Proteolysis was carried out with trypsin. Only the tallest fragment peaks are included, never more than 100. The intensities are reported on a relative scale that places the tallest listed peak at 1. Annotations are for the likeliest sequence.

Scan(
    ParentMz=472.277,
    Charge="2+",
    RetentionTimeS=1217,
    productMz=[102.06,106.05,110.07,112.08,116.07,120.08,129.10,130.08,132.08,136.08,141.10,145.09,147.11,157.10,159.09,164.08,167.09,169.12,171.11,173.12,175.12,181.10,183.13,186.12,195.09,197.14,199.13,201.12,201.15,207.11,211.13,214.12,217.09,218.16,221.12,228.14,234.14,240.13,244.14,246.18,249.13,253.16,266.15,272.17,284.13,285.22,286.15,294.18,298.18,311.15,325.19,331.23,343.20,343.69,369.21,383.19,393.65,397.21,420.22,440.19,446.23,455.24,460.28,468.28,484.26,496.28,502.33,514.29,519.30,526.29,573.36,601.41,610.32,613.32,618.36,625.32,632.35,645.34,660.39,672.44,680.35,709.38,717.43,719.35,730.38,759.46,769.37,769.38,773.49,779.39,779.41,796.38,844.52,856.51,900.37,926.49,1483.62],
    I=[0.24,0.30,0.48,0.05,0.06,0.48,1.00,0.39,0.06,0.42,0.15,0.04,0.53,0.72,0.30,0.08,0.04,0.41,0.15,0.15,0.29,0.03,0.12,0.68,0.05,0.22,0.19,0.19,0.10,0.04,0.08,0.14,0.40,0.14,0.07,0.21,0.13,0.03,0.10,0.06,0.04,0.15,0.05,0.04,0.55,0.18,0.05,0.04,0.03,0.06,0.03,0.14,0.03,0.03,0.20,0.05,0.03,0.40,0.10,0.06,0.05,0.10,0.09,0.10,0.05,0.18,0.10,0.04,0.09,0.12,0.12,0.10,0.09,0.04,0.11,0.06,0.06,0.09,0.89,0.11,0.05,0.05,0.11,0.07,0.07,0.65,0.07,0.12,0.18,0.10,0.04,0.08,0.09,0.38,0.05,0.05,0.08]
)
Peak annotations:
y(1)+	147.11
y(3)+	331.23
y(4)+	460.28
y(5)+	573.36
y(6)+	660.39
y(7)+	759.46
y(8)+	856.51
b(6)+	613.32
y(2)-NH3+	201.12
b(3)-H2O+	266.15
a(2)+	157.10
immonium E	102.06
ID: SPVSLEIAK
Reliability: 99%
Mods: none; Theoretical neutral mass: 942.5386 Da; Matched intensity: 25%; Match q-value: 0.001; Precursor neutral mass: 942.539 Da